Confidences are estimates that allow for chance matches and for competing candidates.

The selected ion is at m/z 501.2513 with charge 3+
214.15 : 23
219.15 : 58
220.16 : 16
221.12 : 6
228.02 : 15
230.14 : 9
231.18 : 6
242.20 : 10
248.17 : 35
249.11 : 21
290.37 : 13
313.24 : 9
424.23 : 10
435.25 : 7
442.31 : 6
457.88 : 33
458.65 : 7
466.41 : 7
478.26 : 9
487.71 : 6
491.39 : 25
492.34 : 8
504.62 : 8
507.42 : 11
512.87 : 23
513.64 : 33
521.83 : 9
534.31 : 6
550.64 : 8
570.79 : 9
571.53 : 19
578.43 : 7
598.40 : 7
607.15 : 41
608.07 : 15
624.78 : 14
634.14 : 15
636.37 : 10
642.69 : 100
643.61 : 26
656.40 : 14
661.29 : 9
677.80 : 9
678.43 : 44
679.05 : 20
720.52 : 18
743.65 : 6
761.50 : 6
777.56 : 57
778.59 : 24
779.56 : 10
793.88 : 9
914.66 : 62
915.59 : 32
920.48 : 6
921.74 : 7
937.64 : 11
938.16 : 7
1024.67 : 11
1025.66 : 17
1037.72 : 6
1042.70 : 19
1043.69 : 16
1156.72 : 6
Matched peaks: {"248.17": "y2 +TK", "491.39": "y5 +GSV", "720.52": "y7 +ND", "777.56": "y8 +G", "914.66": "y9 +H", "457.88": "y9^2+", "1042.70": "y10 +Q", "521.83": "y10^2+", "607.15": "y12^2+ +AV", "642.69": "y13^2+ +A", "219.15": "b2 +FA", "290.37": "b3 +A", "578.43": "b12^2+", "1025.66": "y10-NH3", "442.31": "b5-H2O", "571.53": "y11^2+ or b6-NH3", "492.34": "y5 13C", "778.59": "y8 13C", "915.59": "y9 13C", "1043.69": "y10 13C"}
Proposed peptide: FAAAVQHGNDGSVTK
Confidence: almost certain
Other possibilities: none in contention
Formula: C64H100N20O22; Precursor mass error: -0.0 ppm; Matched intensity: 53%

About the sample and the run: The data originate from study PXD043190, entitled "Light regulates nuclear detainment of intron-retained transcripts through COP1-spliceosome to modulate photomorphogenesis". Material from Arabidopsis thaliana was analysed. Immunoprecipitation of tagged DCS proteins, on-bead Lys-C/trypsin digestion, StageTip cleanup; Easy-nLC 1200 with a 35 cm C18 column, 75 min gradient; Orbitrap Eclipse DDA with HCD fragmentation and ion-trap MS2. Sample conditions: genotype: DCS4 overexpression (Flag tag); treatment: immunoprecipitation bait DCS4 (Flag tag). The peptides come from proteins digested with trypsin. Ion dissociation was performed by HCD. Fragment m/z values are accurate only to about 0.5.